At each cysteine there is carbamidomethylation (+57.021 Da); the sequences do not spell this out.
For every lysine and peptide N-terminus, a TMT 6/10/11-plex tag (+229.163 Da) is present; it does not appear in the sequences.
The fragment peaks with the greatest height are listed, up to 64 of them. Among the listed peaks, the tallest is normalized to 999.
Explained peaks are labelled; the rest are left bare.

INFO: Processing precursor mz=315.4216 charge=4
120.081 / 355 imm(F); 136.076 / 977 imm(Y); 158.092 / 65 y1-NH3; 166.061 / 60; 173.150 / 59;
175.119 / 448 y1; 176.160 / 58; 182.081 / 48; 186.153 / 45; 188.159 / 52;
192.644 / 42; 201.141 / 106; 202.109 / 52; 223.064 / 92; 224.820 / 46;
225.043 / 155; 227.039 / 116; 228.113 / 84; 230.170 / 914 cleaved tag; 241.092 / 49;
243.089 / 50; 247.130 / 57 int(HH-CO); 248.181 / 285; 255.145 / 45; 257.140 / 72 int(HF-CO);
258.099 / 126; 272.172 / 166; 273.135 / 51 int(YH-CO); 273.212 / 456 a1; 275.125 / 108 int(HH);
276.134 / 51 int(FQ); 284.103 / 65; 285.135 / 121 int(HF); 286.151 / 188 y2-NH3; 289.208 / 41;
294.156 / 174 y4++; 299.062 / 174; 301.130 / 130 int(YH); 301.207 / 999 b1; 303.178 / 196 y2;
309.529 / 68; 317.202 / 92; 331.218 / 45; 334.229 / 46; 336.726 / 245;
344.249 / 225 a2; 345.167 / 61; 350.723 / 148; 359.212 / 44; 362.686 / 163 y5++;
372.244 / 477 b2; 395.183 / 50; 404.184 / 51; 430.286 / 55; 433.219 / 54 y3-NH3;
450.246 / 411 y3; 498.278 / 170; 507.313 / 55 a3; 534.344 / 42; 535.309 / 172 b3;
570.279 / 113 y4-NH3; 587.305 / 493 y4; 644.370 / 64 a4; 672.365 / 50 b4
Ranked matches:
#1 AAYHHFQR 99%
PTMs: only the fixed ones
Calculated mass: 1257.6570 Da
Precursor mass error: +0.2 ppm
Bond coverage: 7 of 7

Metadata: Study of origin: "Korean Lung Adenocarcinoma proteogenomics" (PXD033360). Source species: Homo sapiens. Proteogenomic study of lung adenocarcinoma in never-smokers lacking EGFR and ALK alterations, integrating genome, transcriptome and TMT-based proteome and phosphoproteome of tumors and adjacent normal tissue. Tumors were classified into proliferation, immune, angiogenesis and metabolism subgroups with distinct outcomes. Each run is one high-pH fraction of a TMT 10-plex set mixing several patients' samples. The proteins were cleaved with trypsin. Instrument: Q Exactive, HCD.